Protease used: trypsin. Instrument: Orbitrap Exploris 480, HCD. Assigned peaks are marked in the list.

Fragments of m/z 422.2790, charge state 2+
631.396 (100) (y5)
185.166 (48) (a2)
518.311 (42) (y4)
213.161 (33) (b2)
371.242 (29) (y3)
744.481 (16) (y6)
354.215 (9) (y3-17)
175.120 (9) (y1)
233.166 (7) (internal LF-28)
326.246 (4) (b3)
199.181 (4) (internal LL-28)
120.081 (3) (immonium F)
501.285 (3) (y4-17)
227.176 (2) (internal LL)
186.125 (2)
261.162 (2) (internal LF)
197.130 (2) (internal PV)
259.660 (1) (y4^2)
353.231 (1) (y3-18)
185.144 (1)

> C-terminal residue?
Arginine, i.e. R.

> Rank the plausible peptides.
VLLFPVR
Conf.: 0.99
Next best: none

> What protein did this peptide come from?
CRISPR system Cmr subunit Cmr4 (DEACI_0430, A0A8S0VYA5), residues 100 to 106.

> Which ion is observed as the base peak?
What appears at m/z 631.396 is y5, namely the last 5 residues (LFPVR), charge 1+.